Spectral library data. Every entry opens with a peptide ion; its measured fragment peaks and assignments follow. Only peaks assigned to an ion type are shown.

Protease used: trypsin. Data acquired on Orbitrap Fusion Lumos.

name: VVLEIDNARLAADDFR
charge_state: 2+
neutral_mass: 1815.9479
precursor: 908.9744
120.080 [133][imm. F] 175.118 [275][y1] 185.164 [601][internal-VL-CO] 201.122 [159][internal-ID-CO]
213.159 [865][internal-VL] 229.116 [99][internal-ID] 312.226 [167][b3] 322.186 [999][y2]
437.213 [240][y3] 441.269 [123][b4] 552.238 [123][y4] 623.280 [376][y5]
694.315 [365][y6] 807.399 [510][y7] 963.487 [396][y8] 1034.521 [281][y9]
1148.566 [337][y10] 1246.561 [93][y11-NH3] 1263.590 [680][y11] 1376.673 [503][y12]
1505.732 [154][y13]
$$$$
P(correct): 98%

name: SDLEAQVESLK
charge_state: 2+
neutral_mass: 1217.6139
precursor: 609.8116
86.096 [222][imm. L/I] 129.101 [36][y1-H2O] 130.085 [34][y1-NH3] 147.112 [95][y1]
173.128 [18][internal-SL-CO] 175.070 [137][a2] 183.112 [19][internal-SL-H2O] 200.102 [72][internal-AQ]
201.122 [103][internal-SL] 203.065 [266][b2] 215.138 [143][internal-LE-CO] 228.133 [17][internal-QV]
229.117 [59][internal-DL] 243.133 [232][internal-LE] 260.196 [54][y2] 288.154 [34][a3]
298.139 [55][b3-H2O] 299.170 [33][internal-AQV] 311.134 [59][internal-EAQ-H2O] 314.170 [48][internal-LEA]
316.149 [270][b3] 329.144 [56][internal-EAQ] 340.150 [21][internal-DLE-H2O] 347.228 [253][y3]
357.176 [20][internal-QVE] 358.160 [32][internal-DLE] 417.197 [39][a4] 427.181 [57][b4-H2O]
428.212 [43][internal-EAQV] 445.192 [106][b4] 458.259 [59][y4-H2O] 476.270 [223][y4]
498.220 [29][b5-H2O] 508.783 [61][y9(2+)] 516.230 [45][b5] 575.338 [268][y5]
626.276 [22][b6-H2O] 644.286 [36][b6] 685.384 [48][y6-H2O] 686.371 [96][y6-NH3]
703.395 [253][y6] 743.352 [18][b7] 756.421 [21][y7-H2O] 774.431 [999][y7]
885.463 [106][y8-H2O] 903.473 [667][y8] 1016.555 [182][y9] 1131.580 [17][y10]
$$$$
P(correct): 99%